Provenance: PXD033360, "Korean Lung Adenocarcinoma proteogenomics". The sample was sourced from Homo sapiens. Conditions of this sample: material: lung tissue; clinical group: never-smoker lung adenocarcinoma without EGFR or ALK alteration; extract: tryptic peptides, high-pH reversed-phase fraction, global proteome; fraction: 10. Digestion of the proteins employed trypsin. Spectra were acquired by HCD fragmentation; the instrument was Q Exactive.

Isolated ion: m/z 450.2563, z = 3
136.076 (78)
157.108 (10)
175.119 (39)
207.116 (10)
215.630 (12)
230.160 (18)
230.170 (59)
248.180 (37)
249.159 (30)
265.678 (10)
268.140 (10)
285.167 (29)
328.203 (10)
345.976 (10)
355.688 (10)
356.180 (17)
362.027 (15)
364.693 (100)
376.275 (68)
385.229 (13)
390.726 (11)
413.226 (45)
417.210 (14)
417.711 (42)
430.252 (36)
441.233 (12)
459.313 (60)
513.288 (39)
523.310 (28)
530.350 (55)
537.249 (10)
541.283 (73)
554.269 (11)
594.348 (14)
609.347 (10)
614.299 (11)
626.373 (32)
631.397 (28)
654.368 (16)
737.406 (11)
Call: RQQQLTAM[+15.9949]K[+229.1629] [high]
Chemical formula: C53[13C]4H102N17[15N]O17S | Error: -1.8 ppm | Intensity explained: 52% | Bond coverage: 7 of 8 | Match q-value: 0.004 | Measured neutral mass: 1347.747 Da | Residues the ladder does not order: R1-Q2
Assignments: b(3)++ 207.12, cleaved tag 230.17, b(2)-NH3 268.14, b(2) 285.17, y(1) 376.28, a(3) 385.23, b(3) 413.23, y(2)-CH4SO 459.31, a(4) 513.29, y(2) 523.31, y(3)-CH4SO 530.35, b(4) 541.28, y(3) 594.35, a(5) 626.37, y(4)-CH4SO 631.40, b(5) 654.37, b(6)-H2O 737.41